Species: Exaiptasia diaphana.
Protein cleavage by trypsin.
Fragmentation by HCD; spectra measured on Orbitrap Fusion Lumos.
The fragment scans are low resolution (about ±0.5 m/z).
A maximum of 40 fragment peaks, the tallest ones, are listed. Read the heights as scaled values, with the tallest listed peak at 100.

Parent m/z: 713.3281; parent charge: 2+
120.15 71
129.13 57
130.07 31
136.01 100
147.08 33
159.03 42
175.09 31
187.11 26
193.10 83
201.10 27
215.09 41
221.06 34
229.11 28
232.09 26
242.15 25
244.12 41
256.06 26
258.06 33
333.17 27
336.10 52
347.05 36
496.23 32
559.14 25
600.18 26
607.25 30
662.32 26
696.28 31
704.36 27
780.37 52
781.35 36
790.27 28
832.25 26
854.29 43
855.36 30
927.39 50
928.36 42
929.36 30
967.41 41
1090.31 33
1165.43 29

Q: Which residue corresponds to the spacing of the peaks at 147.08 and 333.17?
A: That is a gap of 186.09, so it matches tryptophan (W) (residue mass 186.08).

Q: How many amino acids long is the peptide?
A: Its length is 11 residues.

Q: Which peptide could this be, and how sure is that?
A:
1. GYDYFGVQYWK [99%]

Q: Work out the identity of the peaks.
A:
  147.08 y1
  333.17 y2
  496.23 y3
  780.37 y6
  927.39 y7
  221.06 b2
  336.10 b3
  129.13 y1-18
  193.10 a2
  704.36 precursor-18^2
  120.15 immonium F
  136.01 immonium Y
  159.03 immonium W